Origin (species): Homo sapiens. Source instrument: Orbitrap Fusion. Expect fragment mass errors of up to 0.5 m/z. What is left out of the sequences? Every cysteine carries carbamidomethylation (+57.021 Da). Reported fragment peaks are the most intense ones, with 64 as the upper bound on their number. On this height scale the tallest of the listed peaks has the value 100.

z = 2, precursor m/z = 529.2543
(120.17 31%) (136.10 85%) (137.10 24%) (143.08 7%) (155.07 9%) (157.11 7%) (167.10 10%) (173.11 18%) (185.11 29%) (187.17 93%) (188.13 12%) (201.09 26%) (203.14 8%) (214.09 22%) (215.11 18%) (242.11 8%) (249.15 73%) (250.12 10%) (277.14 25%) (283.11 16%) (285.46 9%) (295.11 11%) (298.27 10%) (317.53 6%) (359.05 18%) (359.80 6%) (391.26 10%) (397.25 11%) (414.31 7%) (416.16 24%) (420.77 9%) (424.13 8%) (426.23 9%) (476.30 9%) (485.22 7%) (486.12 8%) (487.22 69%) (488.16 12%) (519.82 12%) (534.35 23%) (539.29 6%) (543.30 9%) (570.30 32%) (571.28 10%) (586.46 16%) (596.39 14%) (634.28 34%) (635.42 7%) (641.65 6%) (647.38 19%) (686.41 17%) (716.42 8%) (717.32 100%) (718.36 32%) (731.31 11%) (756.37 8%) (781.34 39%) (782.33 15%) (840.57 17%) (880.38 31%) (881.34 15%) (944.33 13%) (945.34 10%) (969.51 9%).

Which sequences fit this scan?
IYFM(ox)AGSSR(+10)
Conf.: very high, 99%

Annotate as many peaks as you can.
120.17	F immonium
136.10	Y immonium
167.10	y(1)-H2O
185.11	y(1)
249.15	a(2)
277.14	b(2)
317.53	y(6)(2+)
359.05	y(3)
391.26	y(7)(2+)
416.16	y(4)
424.13	b(3)
487.22	y(5)
488.16	y(5) M+1
634.28	y(6)
635.42	y(6) M+1
781.34	y(7)
782.33	y(7) M+1
944.33	y(8)

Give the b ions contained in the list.
b2 and b3.

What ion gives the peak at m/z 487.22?
At m/z 487.22 the ion is y(5), which denotes the last 5 residues (AGSSR), charge 1+.

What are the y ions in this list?
y1, y3, y4, y5, y6, y7 and y8.